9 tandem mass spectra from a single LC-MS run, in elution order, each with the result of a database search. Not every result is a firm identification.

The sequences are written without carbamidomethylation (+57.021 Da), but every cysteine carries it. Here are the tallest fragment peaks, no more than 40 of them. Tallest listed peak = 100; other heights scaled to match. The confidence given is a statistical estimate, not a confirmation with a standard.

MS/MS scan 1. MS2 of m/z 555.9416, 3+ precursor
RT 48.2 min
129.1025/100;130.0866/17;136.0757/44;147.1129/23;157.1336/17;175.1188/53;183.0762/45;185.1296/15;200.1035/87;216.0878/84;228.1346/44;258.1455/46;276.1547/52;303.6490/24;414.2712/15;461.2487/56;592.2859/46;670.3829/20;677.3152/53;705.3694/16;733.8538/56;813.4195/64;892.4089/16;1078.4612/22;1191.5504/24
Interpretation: AQIADYIRENTDEK (90%)
Share of listed intensity explained: 53%
Residues the ladder does not order: A1-Q2, A4-D12
Fragment ions:
129.1025,y1-H2O
200.1035,b2
733.8538,y12^2+
677.3152,y11^2+
276.1547,y2
258.1455,y2-H2O
183.0762,b2-NH3
136.0757,imm. Y
147.1129,y1
157.1336,internal IA-CO
130.0866,y1-NH3
185.1296,internal IA

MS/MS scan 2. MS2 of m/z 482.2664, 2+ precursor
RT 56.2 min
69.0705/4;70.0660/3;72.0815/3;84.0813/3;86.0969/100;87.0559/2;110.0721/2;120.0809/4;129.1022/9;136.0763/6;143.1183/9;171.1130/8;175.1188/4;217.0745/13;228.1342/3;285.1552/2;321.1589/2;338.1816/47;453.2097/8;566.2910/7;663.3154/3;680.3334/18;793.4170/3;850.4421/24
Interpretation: IGLNIDYR (99%)
Share of listed intensity explained: 86%
Residues the ladder does not order: none
Fragment ions:
86.0969,imm. L/I
338.1816,y2
850.4421,y7
680.3334,y5
143.1183,a2
453.2097,y3
171.1130,b2
566.2910,y4
136.0763,imm. Y
175.1188,y1
228.1342,internal LN
663.3154,y5-NH3
793.4170,y6
285.1552,internal GLN
321.1589,y2-NH3
87.0559,imm. N

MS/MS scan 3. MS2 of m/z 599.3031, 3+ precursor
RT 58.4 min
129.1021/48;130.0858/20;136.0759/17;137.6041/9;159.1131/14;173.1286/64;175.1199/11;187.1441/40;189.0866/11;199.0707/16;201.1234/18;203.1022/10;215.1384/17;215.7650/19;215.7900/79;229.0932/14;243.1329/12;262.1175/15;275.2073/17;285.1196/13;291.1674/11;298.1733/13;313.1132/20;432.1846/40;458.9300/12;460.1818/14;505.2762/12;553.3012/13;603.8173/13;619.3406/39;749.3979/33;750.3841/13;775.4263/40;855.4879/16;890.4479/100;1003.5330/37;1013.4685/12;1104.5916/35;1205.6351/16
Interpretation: ESGGFITTIDGVTQDKK (90%)
Share of listed intensity explained: 45%
Residues the ladder does not order: E1-I6, G11-V12, T13-D15
Fragment ions:
890.4479,y8
129.1021,y1-H2O
775.4263,y7
619.3406,y5
1003.5330,y9
1104.5916,y10
313.1132,b4-H2O
130.0858,y1-NH3
275.2073,y2
1205.6351,y11
199.0707,b2-H2O
262.1175,internal GGF
460.1818,b5-H2O
189.0866,a2

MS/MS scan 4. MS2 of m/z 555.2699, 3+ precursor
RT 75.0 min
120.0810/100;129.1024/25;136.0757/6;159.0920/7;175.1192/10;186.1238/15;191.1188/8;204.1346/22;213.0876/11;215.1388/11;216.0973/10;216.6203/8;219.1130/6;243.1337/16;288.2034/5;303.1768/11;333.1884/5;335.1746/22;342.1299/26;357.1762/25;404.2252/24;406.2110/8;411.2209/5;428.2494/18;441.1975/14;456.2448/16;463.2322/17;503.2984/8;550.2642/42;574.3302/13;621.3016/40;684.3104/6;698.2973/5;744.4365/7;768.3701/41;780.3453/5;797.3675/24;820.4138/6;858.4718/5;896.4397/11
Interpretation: LENVPDEVFASGAMGK (99%)
Share of listed intensity explained: 80%
Residues the ladder does not order: L1-E2, P5-E7, G15-K16
Fragment ions:
120.0810,imm. F
550.2642,y6
768.3701,y8
621.3016,y7
342.1299,internal PDE
129.1024,y1-H2O
357.1762,b3
797.3675,b7
204.1346,y2
335.1746,y3
428.2494,a4
463.2322,y5
243.1337,b2
456.2448,b4
186.1238,y2-H2O
441.1975,internal VPDE
215.1388,a2
213.0876,internal PD
896.4397,b8
216.0973,internal ASG
191.1188,internal FA-CO
406.2110,y4
219.1130,internal FA
780.3453,b7-NH3
Looks chimeric with: NSKGEWFLFDHNGIAVTGAR (4+, m/z 555.53): y1 175.1192, y3 303.1768, y4 404.2252, y6 574.3302, y8 744.4365

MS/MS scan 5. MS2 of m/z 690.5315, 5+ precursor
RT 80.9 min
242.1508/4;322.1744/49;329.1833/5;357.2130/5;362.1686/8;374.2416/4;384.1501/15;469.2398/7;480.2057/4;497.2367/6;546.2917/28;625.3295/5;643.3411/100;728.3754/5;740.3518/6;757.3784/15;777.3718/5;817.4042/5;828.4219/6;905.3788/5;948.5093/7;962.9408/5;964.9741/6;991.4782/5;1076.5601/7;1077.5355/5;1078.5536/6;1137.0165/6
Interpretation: AGISVDKLYELNPEHM[Oxidation]THGYWYANPGDNIK (90%)
Share of listed intensity explained: 78%
Residues the ladder does not order: A1-I3, V5-E10, L11-W21, G26-D27, N28-K30
Fragment ions:
643.3411,y6
322.1744,y6^2+
546.2917,y5
757.3784,y7
384.1501,internal NPGD
1076.5601,b10
497.2367,internal PGDNI
828.4219,y8
740.3518,y7-NH3
991.4782,y9
357.2130,y3-NH3
329.1833,b4
625.3295,y6-H2O
374.2416,y3
242.1508,b3

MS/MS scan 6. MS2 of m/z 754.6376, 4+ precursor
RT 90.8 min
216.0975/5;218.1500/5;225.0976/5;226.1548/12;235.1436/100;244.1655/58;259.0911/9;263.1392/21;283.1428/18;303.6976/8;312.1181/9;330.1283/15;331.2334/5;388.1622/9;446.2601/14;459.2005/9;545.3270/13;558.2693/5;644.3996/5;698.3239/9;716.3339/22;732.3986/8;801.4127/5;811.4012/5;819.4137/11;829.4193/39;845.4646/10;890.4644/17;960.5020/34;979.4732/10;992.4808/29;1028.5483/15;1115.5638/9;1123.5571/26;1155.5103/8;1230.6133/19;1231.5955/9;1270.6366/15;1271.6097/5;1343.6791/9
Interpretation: YVEEALLNKPEEEKIDSPFYTYLPK (90%)
Share of listed intensity explained: 42%
Residues the ladder does not order: Y1-V2, E3-K14, P18-L23, P24-K25
Fragment ions:
235.1436,a2
244.1655,y2
263.1392,b2
1230.6133,y10
1028.5483,y8
330.1283,internal EEA
226.1548,y2-H2O
1343.6791,y11
1115.5638,y9
312.1181,internal EEA-H2O

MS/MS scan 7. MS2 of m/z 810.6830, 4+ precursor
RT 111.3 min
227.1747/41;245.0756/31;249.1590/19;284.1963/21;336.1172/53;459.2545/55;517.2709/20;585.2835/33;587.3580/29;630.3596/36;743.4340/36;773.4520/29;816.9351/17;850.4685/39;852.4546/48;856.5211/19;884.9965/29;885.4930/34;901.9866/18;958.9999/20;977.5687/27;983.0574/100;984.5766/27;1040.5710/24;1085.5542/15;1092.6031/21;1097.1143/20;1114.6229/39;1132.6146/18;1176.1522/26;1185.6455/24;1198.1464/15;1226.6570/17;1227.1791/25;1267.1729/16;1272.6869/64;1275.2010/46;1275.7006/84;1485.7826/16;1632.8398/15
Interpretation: IIGYDEPTSALDPELRQEVEKLILQNQK (90%)
Share of listed intensity explained: 49%
Residues the ladder does not order: Y4-E6, S9-A10, P13-K21, Q25-K28
Fragment ions:
983.0574,y16^2+
1275.7006,y22^2+ isotope
336.1172,internal GYD
1275.2010,y22^2+
227.1747,b2
850.4685,y22^3+
630.3596,y5
743.4340,y6
585.2835,internal PTSALD
1176.1522,y20^2+
1040.5710,y17^2+
284.1963,b3
1097.1143,y18^2+
517.2709,y4
856.5211,y7
1226.6570,y21^2+

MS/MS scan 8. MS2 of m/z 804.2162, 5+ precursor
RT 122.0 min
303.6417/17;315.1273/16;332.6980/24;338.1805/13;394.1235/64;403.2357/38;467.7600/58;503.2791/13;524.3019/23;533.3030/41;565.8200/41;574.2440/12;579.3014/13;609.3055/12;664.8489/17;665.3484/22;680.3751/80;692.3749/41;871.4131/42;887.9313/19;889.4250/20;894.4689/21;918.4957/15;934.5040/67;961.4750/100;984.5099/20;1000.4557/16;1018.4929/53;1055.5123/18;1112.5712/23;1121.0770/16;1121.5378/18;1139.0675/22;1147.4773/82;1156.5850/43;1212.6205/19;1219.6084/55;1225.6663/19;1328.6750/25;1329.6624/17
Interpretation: HRDGLILELTMAENLALQTYYKDPLSHNGVLNYSK (60%)
Fragment ions:
934.5040,b8
467.7600,b8^2+
565.8200,b10-H2O^2+
692.3749,b6
403.2357,b7^2+
1328.6750,y12
524.3019,b9^2+
665.3484,y12^2+ isotope
894.4689,y8
1212.6205,y21^2+
1055.5123,y18-NH3^2+
664.8489,y12^2+
315.1273,internal AEN
579.3014,b5
338.1805,b6-NH3^2+

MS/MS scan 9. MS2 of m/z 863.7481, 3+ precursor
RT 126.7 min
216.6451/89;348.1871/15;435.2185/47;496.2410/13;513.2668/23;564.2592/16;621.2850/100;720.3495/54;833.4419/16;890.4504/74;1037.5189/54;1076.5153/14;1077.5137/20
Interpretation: AIDNVSFDIYEGEVFGLVGESGSGK (90%)
Share of listed intensity explained: 77%
Residues the ladder does not order: A1-V5, S6-V14, G22-K25
Fragment ions:
621.2850,y7
890.4504,y10
720.3495,y8
1037.5189,y11
435.2185,y5
513.2668,b5
833.4419,y9
564.2592,y6
348.1871,y4
496.2410,b5-NH3

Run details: In terms of species, the sample is from Streptococcus mutans serotype C. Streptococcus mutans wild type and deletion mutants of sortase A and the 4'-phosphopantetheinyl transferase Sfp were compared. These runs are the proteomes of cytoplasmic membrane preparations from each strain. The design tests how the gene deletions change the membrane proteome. Sample conditions: material: cytoplasmic membrane; medium: Terleckyj defined medium; genotype: sfp deletion. The digest was prepared with trypsin. MS instrument: Q Exactive HF.